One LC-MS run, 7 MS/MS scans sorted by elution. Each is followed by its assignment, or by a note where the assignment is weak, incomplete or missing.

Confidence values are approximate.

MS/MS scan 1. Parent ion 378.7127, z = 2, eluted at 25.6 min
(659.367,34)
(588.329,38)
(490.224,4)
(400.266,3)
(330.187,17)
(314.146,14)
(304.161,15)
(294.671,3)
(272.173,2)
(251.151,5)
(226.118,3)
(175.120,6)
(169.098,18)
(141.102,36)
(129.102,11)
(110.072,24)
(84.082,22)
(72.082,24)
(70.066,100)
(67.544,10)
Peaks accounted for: 175.120 y1 +R, 272.173 y2 +P, 400.266 y3 +K, 588.329 y5 +GM, 294.671 y5^2, 659.367 y6 +A, 330.187 y6^2, 169.098 b2 +PA, 226.118 b3 +G, 141.102 a2, 70.066 imm P, 84.082 imm K-NH3
Rank 1: PAGMKPR - 99%

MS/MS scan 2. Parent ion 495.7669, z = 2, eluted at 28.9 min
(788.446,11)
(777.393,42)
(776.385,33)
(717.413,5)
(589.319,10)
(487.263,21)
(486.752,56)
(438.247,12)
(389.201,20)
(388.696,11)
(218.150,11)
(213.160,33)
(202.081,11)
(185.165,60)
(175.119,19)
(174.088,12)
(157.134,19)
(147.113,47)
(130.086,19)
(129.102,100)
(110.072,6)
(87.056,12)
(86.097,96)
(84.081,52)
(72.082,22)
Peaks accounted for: 147.113 y1 +K, 218.150 y2 +A, 589.319 y5 +EEL, 717.413 y6 +K, 788.446 y7 +A, 438.247 y8^2 +S, 202.081 b2 +NS, 129.102 y1-H2O, 130.086 y1-NH3, 87.056 a1, 174.088 a2, 486.752 precursor-NH3^2, 84.081 imm K-NH3, 86.097 imm L/I
Rank 1: NSAKEELAK as its M+1 isotope - 99%

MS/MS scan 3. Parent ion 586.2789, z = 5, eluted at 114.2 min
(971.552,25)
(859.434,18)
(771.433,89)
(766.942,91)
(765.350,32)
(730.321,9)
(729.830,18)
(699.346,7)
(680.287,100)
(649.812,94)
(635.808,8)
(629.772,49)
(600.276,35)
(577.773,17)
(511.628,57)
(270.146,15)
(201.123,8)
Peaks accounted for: 629.772 y10^2, 680.287 y11^2 +T, 729.830 y12^2 +V, 765.350 y13^2 +A, 600.276 b10^2, 649.812 b11^2 +V, 699.346 b12^2 +V, 201.123 VT internal
Rank 1: MKEGIHPNYEVVAVTC[+57.0215]SC[+57.0215]GNKFETR as its M+1 isotope - 85%

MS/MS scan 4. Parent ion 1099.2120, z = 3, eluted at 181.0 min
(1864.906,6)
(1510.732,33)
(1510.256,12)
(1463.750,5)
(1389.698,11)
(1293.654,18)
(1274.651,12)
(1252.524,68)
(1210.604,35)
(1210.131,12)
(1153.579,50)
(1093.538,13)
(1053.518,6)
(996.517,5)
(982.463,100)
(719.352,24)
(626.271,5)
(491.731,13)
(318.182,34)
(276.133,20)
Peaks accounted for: 1293.654 y11, 1463.750 y13 +AV, 1053.518 y19^2, 1153.579 y21^2 +SL, 1210.131 y22^2 +L, 1510.256 y28^2, 276.133 b2 +FQ
Rank 1: FQGGQTEQLSLDGDELLAVDQNGTKQTFVR as its M+1 isotope - 50%; alternatively FQGGQTEQ[+0.9840]LSLDGDELLAVDQNGTKQTFVR - 5%
Either deamidation, or the instrument picked a heavier isotope.

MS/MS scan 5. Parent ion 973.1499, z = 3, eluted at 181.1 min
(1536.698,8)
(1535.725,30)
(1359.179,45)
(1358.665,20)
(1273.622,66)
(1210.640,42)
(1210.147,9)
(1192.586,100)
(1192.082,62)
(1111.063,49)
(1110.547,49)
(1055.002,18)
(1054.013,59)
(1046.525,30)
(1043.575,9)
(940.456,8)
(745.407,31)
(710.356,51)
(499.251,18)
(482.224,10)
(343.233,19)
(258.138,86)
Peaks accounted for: 710.356 y6, 1535.725 y13, 940.456 y16^2 +SEK, 1054.013 y18^2 +NL, 1110.547 y19^2 +I, 1192.082 y20^2 +Y, 1273.622 y21^2 +Y, 1358.665 y23^2 +GL, 1192.586 y20^2 isotope
Rank 1: SLGLYYINLSEKPDDKQNQPGFFSR as its M+1 isotope - 70%; alternatively SLGLYYINLSEKPEDKNNQPGFFSR as its M+1 isotope - 15%
More than one sequence is compatible with the scan.

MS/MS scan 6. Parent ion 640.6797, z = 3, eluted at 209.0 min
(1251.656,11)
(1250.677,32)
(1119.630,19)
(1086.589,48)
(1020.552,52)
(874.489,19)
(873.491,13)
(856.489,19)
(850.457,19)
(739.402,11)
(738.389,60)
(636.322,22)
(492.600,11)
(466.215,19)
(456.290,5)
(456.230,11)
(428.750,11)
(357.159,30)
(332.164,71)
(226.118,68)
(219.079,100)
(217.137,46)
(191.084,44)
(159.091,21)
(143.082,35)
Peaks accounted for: 466.215 y4, 636.322 y6 +AV, 850.457 y8 +TI, 1020.552 y10 +GL, 1119.630 y11 +V, 1250.677 y12 +M, 738.389 y14^2 +PQ, 219.079 b2 +SM, 332.164 b3 +I, 191.084 a2, 226.118 PQ internal, 357.159 PQM internal, 456.230 PQMV internal
Rank 1: SMILPQMVGLTIAVHN[-17.0265]GR - 70%

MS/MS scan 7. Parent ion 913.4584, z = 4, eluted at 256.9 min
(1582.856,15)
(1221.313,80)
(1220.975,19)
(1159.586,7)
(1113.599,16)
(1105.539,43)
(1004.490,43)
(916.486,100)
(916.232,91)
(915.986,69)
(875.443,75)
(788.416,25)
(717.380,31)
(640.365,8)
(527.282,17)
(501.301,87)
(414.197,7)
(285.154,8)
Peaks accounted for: 501.301 y5, 717.380 y7 +SE, 788.416 y8 +A, 875.443 y9 +S, 1004.490 y10 +E, 1105.539 y11 +T, 414.197 b4, 527.282 b5 +L, 640.365 b6 +L, 1159.586 b22^2
Rank 1: AVQDLLSQDEIDALLHGVDDGLVQTESASEPGSIK as its M+1 isotope - 90%

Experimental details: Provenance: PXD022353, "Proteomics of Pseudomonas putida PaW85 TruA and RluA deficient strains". Sampled organism(s): Pseudomonas putida KT2440. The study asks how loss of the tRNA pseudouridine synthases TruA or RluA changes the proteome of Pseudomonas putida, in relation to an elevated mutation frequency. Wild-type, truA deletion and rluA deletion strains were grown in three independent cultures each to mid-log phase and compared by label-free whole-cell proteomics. Experimental condition: strain: PaW85 (KT2440 isogenic); material: whole cells; genotype: rluA deletion; medium: M9 glucose + casamino acids; time: mid-log phase. Peptides were generated by digestion with trypsin. Measurements were performed with LTQ Orbitrap XL as the instrument.